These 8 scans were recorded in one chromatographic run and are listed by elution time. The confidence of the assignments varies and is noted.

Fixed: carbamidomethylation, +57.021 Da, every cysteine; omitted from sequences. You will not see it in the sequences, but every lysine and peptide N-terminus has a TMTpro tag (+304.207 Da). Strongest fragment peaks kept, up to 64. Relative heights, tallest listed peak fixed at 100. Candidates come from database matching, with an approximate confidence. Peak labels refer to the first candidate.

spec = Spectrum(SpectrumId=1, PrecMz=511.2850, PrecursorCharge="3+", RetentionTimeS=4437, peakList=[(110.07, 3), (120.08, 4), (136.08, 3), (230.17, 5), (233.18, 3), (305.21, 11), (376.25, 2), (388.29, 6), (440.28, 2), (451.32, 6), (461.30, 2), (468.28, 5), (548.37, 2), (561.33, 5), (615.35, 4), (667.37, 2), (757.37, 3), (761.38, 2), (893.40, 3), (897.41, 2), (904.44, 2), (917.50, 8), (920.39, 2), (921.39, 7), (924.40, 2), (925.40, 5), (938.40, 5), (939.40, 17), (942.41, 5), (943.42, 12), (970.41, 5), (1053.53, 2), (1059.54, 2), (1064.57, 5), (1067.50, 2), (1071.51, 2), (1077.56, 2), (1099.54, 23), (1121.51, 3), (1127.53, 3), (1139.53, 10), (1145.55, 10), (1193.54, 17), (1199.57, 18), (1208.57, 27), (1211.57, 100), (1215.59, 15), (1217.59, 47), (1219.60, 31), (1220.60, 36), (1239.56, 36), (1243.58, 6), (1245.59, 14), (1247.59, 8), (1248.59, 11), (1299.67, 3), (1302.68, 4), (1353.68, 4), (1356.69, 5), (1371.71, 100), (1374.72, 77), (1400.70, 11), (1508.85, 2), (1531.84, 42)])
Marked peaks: -
Leading candidate: not identified
Precursor neutral mass: 1530.833 Da

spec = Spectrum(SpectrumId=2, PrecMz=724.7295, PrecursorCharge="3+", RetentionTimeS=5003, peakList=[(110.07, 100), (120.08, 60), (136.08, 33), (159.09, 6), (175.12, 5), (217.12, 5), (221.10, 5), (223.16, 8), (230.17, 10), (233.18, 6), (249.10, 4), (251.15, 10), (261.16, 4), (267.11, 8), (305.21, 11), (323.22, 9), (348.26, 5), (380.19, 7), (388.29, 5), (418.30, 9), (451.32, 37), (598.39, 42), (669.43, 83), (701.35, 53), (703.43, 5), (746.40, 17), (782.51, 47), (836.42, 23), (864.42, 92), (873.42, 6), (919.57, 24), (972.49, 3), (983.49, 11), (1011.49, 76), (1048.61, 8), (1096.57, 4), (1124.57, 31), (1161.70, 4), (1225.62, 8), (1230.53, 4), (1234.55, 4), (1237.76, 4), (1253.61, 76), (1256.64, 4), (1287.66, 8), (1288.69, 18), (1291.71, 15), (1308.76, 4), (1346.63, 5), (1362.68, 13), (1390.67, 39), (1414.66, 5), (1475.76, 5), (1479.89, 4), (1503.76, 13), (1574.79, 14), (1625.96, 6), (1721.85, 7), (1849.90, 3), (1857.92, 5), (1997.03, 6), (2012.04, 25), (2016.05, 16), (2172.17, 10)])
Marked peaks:
m/z 451.32: y(1)
m/z 598.39: y(2)
m/z 669.43: y(3)
m/z 782.51: y(4)
m/z 919.57: y(5)
m/z 1048.61: y(6)
m/z 1161.70: y(7)
m/z 1308.76: y(8)
m/z 701.35: b(5)
m/z 864.42: b(6)
m/z 1011.49: b(7)
m/z 1124.57: b(8)
m/z 1253.61: b(9)
m/z 1390.67: b(10)
m/z 1503.76: b(11)
m/z 1574.79: b(12)
m/z 1721.85: b(13)
m/z 836.42: a(6)
m/z 983.49: a(7)
m/z 1096.57: a(8)
m/z 1225.62: a(9)
m/z 1362.68: a(10)
m/z 1475.76: a(11)
m/z 2172.17: precursor
m/z 223.16: internal-HL-CO
m/z 249.10: internal-EH-H2O
m/z 251.15: internal-HL
m/z 261.16: internal-FL
m/z 267.11: internal-EH
m/z 380.19: internal-LEH
m/z 110.07: immonium H
m/z 120.08: immonium F
m/z 136.08: immonium Y
m/z 305.21: cleaved tag
Leading candidate: NN(-nh3)GAGYFLEHLAFK 0.35; or N(-nh3)NGAGYFLEHLAFK 0.35; or none of these 0.30
Positional isomers that this scan does not fully resolve.
Precursor neutral mass: 2171.167 Da

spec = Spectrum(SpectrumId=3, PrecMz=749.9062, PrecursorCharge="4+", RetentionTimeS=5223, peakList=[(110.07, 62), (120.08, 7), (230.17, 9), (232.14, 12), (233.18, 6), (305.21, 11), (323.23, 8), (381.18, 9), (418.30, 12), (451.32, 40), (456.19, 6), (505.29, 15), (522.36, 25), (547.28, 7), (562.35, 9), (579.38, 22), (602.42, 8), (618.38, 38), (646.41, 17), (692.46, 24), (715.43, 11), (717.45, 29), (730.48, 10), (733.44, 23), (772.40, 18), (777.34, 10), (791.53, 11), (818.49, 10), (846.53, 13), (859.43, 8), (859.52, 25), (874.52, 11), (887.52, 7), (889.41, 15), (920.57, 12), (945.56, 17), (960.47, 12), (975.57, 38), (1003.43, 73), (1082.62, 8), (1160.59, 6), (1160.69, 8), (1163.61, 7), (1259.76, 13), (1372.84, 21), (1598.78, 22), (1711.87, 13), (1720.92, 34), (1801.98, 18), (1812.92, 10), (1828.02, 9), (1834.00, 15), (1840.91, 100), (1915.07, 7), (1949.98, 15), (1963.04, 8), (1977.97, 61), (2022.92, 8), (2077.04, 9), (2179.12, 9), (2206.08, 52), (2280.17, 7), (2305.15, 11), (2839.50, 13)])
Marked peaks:
m/z 451.32: y(1)
m/z 579.38: y(2)
m/z 692.46: y(3)
m/z 791.53: y(4)
m/z 920.57: y(5)
m/z 1720.92: y(12)
m/z 1834.00: y(13)
m/z 1963.04: y(14)
m/z 2179.12: y(16)
m/z 2280.17: y(17)
m/z 505.29: b(2)
m/z 618.38: b(3)
m/z 717.45: b(4)
m/z 818.49: b(5)
m/z 1163.61: b(8)
m/z 1598.78: b(12)
m/z 1711.87: b(13)
m/z 1840.91: b(14)
m/z 1977.97: b(15)
m/z 2077.04: b(16)
m/z 2206.08: b(17)
m/z 2305.15: b(18)
m/z 562.35: y(2)-NH3
m/z 887.52: b(6)-H2O
m/z 1812.92: a(14)
m/z 1949.98: a(15)
m/z 110.07: immonium H
m/z 305.21: cleaved tag
Leading candidate: EAIVTSEELGQDLEHVEVLQK with a sodium ion in place of a proton (+21.982 Da); the site is not settled 0.90
Precursor neutral mass: 2995.596 Da

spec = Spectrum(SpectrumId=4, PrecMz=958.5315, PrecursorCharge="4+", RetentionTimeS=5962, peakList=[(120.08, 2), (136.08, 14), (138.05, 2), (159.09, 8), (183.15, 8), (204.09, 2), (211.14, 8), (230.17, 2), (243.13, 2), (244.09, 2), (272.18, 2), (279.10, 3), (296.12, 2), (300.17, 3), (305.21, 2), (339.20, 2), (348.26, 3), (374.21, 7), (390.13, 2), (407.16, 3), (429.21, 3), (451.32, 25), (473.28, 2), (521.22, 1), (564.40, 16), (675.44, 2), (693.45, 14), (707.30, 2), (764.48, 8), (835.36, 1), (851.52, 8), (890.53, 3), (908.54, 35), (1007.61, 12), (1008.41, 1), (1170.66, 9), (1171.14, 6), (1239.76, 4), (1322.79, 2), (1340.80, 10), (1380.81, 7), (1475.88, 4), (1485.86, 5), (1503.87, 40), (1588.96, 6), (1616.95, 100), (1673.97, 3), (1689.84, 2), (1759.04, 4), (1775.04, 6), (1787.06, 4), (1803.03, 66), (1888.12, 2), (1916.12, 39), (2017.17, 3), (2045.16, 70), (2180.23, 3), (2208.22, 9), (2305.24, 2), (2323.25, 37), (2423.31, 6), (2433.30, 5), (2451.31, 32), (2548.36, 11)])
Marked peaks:
m/z 451.32: y(1)
m/z 564.40: y(2)
m/z 693.45: y(3)
m/z 764.48: y(4)
m/z 851.52: y(5)
m/z 908.54: y(6)
m/z 1007.61: y(7)
m/z 1380.81: y(10)
m/z 1239.76: b(8)
m/z 1340.80: b(9)
m/z 1503.87: b(10)
m/z 1616.95: b(11)
m/z 1803.03: b(12)
m/z 1916.12: b(13)
m/z 2045.16: b(14)
m/z 2208.22: b(15)
m/z 2323.25: b(16)
m/z 2451.31: b(17)
m/z 2548.36: b(18)
m/z 675.44: y(3)-H2O
m/z 890.53: y(6)-H2O
m/z 1322.79: b(9)-H2O
m/z 1485.86: b(10)-H2O
m/z 2305.24: b(16)-H2O
m/z 2433.30: b(17)-H2O
m/z 1475.88: a(10)
m/z 1588.96: a(11)
m/z 1775.04: a(12)
m/z 1888.12: a(13)
m/z 2017.17: a(14)
m/z 2180.23: a(15)
m/z 2423.31: a(17)
m/z 183.15: internal-PL-CO
m/z 211.14: internal-PL
m/z 243.13: internal-LE
m/z 244.09: internal-DQ
m/z 272.18: internal-IW-CO
m/z 279.10: internal-YD
m/z 300.17: internal-IW
m/z 339.20: internal-PLQ
m/z 374.21: internal-PLY
m/z 407.16: internal-YDQ
m/z 429.21: internal-WLE
m/z 473.28: internal-PLYV
m/z 521.22: internal-LEYD
m/z 136.08: immonium Y
m/z 159.09: immonium W
m/z 305.21: cleaved tag
Leading candidate: VLRPMPLQTYIWLEYDQPLYVGSAELK 0.99
Backbone bonds with an ion: 18 of 26; Precursor neutral mass: 3830.097 Da; Specificity: one end was not made by the enzyme

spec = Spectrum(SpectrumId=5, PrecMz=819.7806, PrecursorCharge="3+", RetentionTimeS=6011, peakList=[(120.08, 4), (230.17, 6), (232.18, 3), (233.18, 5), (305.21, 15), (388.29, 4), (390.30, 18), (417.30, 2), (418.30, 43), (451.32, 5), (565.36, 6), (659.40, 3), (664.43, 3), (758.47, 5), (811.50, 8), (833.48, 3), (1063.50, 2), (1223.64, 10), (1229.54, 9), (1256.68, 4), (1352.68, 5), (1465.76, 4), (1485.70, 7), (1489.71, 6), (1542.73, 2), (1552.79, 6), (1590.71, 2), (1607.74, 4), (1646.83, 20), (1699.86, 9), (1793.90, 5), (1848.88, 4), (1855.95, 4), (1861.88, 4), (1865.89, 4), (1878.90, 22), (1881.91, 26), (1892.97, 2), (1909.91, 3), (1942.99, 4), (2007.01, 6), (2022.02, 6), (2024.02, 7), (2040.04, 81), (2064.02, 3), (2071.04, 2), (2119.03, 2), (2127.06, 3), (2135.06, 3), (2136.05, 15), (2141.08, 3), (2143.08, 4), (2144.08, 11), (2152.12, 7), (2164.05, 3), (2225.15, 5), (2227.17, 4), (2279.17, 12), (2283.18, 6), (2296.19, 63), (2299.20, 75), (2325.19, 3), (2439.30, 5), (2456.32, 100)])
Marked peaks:
m/z 451.32: y(1)
m/z 565.36: y(2)
m/z 664.43: y(3)
m/z 811.50: y(4)
m/z 1352.68: y(8)
m/z 1465.76: y(9)
m/z 1552.79: y(10)
m/z 1699.86: y(11)
m/z 1855.95: y(13)
m/z 1942.99: y(14)
m/z 2040.04: y(15)
m/z 418.30: b(1)
m/z 659.40: b(4)
m/z 758.47: b(5)
m/z 1256.68: b(9)
m/z 1646.83: b(12)
m/z 1793.90: b(13)
m/z 1892.97: b(14)
m/z 2007.01: b(15)
m/z 2022.02: y(15)-H2O
m/z 390.30: a(1)
m/z 120.08: immonium F
m/z 305.21: cleaved tag
Leading candidate: LPSGVFSLEFQDFVNK and a sodium ion in place of a proton (+21.982 Da), position not fixed by the fragments 0.90
Precursor neutral mass: 2456.320 Da

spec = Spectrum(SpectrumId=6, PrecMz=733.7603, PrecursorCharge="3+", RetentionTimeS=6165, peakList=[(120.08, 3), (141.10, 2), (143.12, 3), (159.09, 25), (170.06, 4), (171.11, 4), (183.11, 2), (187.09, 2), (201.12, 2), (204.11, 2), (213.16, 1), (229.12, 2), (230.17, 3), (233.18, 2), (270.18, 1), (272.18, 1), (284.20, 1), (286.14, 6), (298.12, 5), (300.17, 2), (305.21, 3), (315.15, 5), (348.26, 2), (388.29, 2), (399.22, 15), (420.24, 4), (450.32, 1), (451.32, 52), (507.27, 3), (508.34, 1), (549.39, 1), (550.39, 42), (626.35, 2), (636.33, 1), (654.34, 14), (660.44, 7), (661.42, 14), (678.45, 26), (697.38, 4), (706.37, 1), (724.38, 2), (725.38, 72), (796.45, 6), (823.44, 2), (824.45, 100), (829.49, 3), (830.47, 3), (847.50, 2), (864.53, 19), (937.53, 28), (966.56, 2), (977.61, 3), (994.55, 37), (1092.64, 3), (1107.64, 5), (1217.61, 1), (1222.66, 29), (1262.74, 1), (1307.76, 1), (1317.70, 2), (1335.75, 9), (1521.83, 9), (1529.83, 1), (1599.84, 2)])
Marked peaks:
m/z 451.32: y(1)
m/z 550.39: y(2)
m/z 678.45: y(3)
m/z 864.53: y(4)
m/z 977.61: y(5)
m/z 1092.64: y(6)
m/z 1262.74: y(8)
m/z 420.24: b(1)
m/z 507.27: b(2)
m/z 654.34: b(3)
m/z 725.38: b(4)
m/z 824.45: b(5)
m/z 937.53: b(6)
m/z 994.55: b(7)
m/z 1107.64: b(8)
m/z 1222.66: b(9)
m/z 1335.75: b(10)
m/z 1521.83: b(11)
m/z 660.44: y(3)-H2O
m/z 661.42: y(3)-NH3
m/z 847.50: y(4)-NH3
m/z 636.33: b(3)-H2O
m/z 626.35: a(3)
m/z 697.38: a(4)
m/z 796.45: a(5)
m/z 966.56: a(7)
m/z 1307.76: a(10)
m/z 143.12: internal-AV-CO
m/z 171.11: internal-AV
m/z 201.12: internal-LD-CO
m/z 213.16: internal-VL
m/z 229.12: internal-LD
m/z 270.18: internal-VLG
m/z 272.18: internal-LW-CO
m/z 284.20: internal-AVL
m/z 286.14: internal-GLD
m/z 300.17: internal-LW
m/z 315.15: internal-WQ
m/z 399.22: internal-LGLD
m/z 120.08: immonium F
m/z 159.09: immonium W
m/z 305.21: cleaved tag
Leading candidate: DSFAVLGLDLWQVK 0.99
Backbone bonds with an ion: 13 of 13; Precursor neutral mass: 2198.259 Da; Specificity: one end was not made by the enzyme

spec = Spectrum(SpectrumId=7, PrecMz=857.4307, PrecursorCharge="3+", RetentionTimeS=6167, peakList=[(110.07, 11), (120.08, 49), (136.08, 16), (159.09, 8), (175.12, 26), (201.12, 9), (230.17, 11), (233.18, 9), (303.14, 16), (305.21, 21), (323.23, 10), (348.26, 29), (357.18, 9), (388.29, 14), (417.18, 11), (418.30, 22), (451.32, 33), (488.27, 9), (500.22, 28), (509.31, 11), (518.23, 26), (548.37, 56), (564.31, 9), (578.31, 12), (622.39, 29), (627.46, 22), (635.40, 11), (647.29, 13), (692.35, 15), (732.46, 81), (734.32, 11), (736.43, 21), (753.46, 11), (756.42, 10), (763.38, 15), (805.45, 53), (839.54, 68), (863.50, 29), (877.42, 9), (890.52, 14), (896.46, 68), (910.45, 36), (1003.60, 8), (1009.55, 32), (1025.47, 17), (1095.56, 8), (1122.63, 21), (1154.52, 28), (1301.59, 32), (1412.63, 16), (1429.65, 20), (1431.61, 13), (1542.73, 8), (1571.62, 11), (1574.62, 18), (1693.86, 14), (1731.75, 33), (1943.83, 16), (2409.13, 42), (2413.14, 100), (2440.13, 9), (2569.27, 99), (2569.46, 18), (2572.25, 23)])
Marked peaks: -
Leading candidate: unknown
Precursor neutral mass: 2569.270 Da

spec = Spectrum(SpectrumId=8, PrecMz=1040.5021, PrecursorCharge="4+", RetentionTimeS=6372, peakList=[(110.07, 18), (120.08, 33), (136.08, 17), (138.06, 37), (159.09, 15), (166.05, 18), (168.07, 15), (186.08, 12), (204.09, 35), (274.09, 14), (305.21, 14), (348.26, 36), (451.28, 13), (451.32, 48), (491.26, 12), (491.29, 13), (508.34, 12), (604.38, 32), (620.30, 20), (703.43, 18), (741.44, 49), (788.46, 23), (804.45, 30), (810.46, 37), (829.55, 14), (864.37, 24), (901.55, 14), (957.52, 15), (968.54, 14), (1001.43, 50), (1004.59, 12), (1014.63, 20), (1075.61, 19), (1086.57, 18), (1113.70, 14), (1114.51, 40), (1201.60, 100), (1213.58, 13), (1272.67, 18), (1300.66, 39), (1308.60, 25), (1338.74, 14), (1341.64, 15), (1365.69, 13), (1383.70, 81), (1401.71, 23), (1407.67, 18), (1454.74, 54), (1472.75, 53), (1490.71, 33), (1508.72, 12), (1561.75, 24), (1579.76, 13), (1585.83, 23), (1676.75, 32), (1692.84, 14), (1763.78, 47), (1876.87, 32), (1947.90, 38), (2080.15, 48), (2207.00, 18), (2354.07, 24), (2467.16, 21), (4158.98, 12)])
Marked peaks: -
Leading candidate: not identified
Precursor neutral mass: 4157.979 Da

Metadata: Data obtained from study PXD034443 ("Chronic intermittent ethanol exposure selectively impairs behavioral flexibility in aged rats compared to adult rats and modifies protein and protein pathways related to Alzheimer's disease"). The analysed material came from Rattus norvegicus. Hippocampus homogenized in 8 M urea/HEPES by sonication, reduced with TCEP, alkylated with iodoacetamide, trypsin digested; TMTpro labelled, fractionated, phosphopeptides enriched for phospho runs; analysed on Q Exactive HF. Sample details: material: hippocampus; time: aged (70 weeks old at start); tmt mix: ethanol gavage and water gavage rats; fraction: 15. The protein sample was treated with trypsin for digestion. The instrument used was Q Exactive HF.